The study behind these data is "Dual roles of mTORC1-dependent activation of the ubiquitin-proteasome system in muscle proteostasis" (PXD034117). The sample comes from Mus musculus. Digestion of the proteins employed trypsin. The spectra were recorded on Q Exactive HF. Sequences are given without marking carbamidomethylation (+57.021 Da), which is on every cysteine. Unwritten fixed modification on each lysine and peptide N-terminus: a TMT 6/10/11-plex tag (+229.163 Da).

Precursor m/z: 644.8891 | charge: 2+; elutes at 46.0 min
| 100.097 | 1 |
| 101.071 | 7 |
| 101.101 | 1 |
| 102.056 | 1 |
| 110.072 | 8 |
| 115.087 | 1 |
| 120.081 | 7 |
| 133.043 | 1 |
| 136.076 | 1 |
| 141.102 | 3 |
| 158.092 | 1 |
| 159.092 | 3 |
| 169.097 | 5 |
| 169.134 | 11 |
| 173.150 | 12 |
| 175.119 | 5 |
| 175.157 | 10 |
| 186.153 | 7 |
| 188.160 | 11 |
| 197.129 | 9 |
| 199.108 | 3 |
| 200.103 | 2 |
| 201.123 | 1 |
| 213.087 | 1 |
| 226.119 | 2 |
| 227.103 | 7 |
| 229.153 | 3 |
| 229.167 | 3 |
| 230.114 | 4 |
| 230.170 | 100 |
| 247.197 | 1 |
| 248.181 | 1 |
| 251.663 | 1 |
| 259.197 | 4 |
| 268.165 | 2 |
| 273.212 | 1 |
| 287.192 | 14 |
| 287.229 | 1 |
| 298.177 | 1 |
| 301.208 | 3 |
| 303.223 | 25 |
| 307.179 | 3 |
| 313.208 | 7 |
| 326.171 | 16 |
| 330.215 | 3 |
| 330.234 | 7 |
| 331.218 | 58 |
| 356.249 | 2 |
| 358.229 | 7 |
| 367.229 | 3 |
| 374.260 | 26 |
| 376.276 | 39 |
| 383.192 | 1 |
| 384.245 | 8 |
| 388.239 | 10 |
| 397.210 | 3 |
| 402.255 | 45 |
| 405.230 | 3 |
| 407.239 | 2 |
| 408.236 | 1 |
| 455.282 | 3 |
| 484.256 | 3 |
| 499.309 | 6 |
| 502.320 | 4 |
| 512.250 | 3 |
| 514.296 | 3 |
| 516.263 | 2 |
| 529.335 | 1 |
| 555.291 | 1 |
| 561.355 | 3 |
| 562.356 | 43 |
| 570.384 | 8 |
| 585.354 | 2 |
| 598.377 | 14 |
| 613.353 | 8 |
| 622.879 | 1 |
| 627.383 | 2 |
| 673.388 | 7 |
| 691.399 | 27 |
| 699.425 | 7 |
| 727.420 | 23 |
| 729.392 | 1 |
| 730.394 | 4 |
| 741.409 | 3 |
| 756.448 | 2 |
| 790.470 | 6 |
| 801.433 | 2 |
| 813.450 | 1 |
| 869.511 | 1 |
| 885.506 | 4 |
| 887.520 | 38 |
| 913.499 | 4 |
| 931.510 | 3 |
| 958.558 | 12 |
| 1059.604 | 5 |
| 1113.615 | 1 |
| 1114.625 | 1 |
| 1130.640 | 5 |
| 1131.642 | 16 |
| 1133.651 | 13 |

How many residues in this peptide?
It contains 7 residues.

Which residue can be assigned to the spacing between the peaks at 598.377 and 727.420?
The step is 129.043; glutamate (E) has residue mass 129.043 and matches it.

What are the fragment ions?
ion	m/z
intact tag	230.17
b1	331.22
b2	402.26
y2	562.36
y1	376.28
y5	887.52
y3	691.40
a2	374.26
a1	303.22
b5	727.42
int. PVE	326.17
b4	598.38
y6	958.56
int. PV-CO	169.13
int. PV	197.13
a4	570.38
b2-H2O	384.25
y3-H2O	673.39
a5	699.43
b3	499.31
y4	790.47
int. AP	169.10
b6	913.50
a6	885.51
int. APVE	397.21
int. PVEW	512.25
W immonium	159.09
int. AP-CO	141.10
int. APV	268.17
y5-H2O	869.51
E immonium	102.06

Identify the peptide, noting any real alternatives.
TAPVEWK
Confidence in the match: almost certain